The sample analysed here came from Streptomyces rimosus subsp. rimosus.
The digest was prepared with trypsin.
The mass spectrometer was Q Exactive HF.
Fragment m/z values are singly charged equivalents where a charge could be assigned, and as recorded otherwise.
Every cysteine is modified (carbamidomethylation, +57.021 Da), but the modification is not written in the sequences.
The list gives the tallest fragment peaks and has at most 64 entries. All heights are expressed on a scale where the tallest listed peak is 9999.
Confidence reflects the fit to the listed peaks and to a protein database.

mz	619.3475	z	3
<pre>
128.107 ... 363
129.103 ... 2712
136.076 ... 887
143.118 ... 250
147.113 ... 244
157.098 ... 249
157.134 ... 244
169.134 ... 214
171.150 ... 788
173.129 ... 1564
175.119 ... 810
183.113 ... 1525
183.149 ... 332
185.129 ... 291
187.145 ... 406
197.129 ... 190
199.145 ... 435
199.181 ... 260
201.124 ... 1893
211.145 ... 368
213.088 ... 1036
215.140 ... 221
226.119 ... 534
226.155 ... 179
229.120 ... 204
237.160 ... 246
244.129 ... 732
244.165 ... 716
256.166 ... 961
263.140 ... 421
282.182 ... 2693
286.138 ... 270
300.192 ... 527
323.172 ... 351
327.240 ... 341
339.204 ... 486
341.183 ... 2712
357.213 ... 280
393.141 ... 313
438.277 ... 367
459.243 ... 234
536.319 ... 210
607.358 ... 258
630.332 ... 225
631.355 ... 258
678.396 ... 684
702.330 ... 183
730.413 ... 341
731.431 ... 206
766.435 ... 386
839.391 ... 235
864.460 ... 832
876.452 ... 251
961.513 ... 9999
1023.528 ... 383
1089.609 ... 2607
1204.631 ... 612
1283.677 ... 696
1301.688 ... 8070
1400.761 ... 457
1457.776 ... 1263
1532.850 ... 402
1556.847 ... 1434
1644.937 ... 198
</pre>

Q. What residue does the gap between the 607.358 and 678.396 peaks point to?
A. The step is 71.038; alanine (A) has residue mass 71.037 and matches it.

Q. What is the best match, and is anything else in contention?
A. VTVVGVPDKPGEAATIFR, firm, 99%

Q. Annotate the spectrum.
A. 129.103 int(VG-CO), 157.098 int(VG), 169.134 int(VP-CO), 171.150 int(VV-CO), 173.129 a2, 175.119 y1, 183.113 b2-H2O, 187.145 int(TI-CO), 197.129 int(VP), 199.145 int(VV), 201.124 b2, 213.088 int(PD), 215.140 int(TI), 226.155 int(KP), 244.129 int(DK), 256.166 int(VVG), 282.182 b3-H2O, 300.192 b3, 341.183 int(PDK), 357.213 int(TVVG), 438.277 b5-H2O, 536.319 y4, 607.358 y5, 678.396 y6, 864.460 y8, 961.513 y9, 1089.609 y10, 1204.631 y11, 1283.677 y12-H2O, 1301.688 y12, 1400.761 y13, 1457.776 y14, 1556.847 y15

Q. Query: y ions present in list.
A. y1, y4, y5, y6, y8, y9, y10, y11, y12, y13, y14 and y15.

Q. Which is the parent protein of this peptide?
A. Aspartokinase (ask1, A0ABY3Z3I3), residues 268 to 285.

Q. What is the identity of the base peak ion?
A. Identity of m/z 961.513: y9 - the last 9 residues (PGEAATIFR), charge 1+.

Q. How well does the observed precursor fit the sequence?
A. A theoretical m/z of 619.3474 puts the error at +0.2 ppm.